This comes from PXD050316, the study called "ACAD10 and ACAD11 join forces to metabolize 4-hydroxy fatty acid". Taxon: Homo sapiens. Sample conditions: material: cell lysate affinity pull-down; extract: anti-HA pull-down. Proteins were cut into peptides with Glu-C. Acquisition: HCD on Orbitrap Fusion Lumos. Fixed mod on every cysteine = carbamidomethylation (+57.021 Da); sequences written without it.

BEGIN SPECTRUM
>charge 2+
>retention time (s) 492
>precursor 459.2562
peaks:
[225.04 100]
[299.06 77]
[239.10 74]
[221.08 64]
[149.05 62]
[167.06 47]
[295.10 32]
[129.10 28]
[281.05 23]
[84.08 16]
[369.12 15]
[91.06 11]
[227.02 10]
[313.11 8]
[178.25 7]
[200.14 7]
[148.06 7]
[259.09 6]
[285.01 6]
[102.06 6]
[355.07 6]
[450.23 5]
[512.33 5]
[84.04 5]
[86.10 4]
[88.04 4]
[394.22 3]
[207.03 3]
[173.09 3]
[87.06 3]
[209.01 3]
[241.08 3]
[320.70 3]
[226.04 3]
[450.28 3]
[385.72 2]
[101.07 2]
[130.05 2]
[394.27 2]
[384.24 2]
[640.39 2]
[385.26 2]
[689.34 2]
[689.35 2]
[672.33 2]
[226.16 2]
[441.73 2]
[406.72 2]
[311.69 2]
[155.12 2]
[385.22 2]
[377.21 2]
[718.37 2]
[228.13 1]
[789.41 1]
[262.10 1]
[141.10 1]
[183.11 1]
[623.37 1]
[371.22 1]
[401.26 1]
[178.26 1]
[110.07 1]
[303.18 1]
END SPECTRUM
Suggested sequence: KASKLQNE
ID confidence: good, 90%
Formula: C38H68N12O14 | Explained intensity: 8% | Bond coverage: 4 of 7 | From protein: Myosin-10 (MYH10, P35580) | Residues: 1281-1288 | Taxon: Homo sapiens | Neutral mass: 916.498 Da
What each peak is: 148.06 y1 | 262.10 y2 | 718.37 y6 | 789.41 y7 | 200.14 b2 | 130.05 y1-H2O | 183.11 b2-NH3 | 84.04 imm(E-H2O) | 84.08 imm(K-NH3) | 86.10 imm(L/I) | 87.06 imm(N) | 101.07 imm(Q) | 102.06 imm(E)